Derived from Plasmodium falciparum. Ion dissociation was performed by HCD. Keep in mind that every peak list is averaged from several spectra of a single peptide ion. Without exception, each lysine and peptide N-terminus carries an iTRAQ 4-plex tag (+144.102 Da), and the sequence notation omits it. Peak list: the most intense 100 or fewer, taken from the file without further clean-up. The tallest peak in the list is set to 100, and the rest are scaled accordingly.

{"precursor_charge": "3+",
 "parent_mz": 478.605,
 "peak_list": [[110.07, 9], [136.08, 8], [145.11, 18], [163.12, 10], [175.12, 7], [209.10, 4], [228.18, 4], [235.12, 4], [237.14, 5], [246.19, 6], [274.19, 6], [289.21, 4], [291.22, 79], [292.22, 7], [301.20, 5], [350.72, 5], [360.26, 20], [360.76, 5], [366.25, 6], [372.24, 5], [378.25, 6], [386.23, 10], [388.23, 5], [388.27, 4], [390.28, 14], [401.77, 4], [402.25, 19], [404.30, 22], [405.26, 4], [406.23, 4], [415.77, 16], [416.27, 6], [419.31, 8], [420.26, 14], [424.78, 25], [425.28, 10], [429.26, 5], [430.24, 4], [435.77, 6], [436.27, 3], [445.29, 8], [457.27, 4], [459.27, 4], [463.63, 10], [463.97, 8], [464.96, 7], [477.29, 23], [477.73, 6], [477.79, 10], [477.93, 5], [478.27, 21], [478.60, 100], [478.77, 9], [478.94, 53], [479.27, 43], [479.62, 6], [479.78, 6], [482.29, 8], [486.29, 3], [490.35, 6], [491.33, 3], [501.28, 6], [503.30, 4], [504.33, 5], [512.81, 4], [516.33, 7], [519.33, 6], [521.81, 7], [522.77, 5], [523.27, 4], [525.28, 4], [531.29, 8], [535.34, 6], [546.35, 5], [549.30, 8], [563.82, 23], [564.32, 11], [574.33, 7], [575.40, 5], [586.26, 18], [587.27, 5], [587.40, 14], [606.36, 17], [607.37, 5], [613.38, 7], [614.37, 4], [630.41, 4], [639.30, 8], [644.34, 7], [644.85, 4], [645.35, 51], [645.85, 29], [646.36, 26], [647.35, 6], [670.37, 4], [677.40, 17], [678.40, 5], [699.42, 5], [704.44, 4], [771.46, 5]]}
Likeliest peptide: YYDEGKVK, confident, 99%
PTMs: only the fixed ones | Molecular formula: C58[13C]9H104N13[15N]3O18 | Matched intensity: 44% | Bond coverage: 6 of 7 | Order not fixed by the main ion series: G5-K6
Peak identities: 136.08 = Imm-Y, 145.11 = cleaved tag, 274.19 = y(1)-NH3, 291.22 = y(1), 292.22 = y(1) isotope, 360.26 = y(4)++, 360.76 = y(4)++ isotope, 390.28 = y(2), 415.77 = y(5)-H2O++, 416.27 = y(5)-H2O++ isotope, 424.78 = y(5)++, 425.28 = y(5)++ isotope, 459.27 = int EGK, 478.60 = precursor+++, 478.94 = precursor+++ isotope, 479.27 = precursor+++ 2nd isotope, 479.62 = precursor+++ 3rd isotope, 482.29 = y(6)++, 522.77 = b(6)++, 523.27 = b(6)++ isotope, 563.82 = y(7)++, 564.32 = y(7)++ isotope, 586.26 = b(3), 587.27 = b(3) isotope